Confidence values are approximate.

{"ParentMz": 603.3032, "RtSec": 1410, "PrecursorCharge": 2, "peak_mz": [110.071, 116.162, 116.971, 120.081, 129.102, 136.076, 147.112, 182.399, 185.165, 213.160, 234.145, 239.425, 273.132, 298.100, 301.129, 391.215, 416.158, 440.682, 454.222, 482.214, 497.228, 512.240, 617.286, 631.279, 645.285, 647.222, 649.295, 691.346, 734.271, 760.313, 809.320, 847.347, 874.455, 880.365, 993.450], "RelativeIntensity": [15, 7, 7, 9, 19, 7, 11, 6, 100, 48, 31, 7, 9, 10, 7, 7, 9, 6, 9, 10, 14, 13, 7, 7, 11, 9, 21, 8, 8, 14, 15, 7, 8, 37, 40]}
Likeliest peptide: LVLAC(cam)HYDSK
Confidence: near certain
Alternatives: none found
PTMs: carbamidomethylation on C5
Chemical formula: C53H84N14O16S
Mass error: +0.7 ppm
Backbone bonds with an ion: 7 of 9
Protein: Glutaminyl-peptide cyclotransferase (QPCT, Q16769)
Taxon: Homo sapiens
Observed mass: 1204.592 Da
Cleavage: one end was not made by the enzyme
Fragment ions: 110.071 immonium H, 129.102 y1-H2O, 136.076 immonium Y, 147.112 y1, 185.165 a2, 213.160 b2, 234.145 y2, 301.129 int HY, 416.158 int HYD, 440.682 y7^2, 497.228 y8^2, 512.240 y4, 631.279 y5-H2O, 649.295 y5, 809.320 y6, 880.365 y7, 993.450 y8

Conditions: Biological source: Homo sapiens. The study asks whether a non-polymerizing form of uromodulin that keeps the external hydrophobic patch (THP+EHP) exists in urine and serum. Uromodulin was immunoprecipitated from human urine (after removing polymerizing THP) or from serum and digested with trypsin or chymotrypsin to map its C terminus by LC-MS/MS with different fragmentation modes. Sample details: material: urine; method: Orbitrap Exploris 480, FAIMS 3 compensation voltages, 180 min gradient. The proteins were cleaved with trypsin. The experiment used HCD for fragmentation.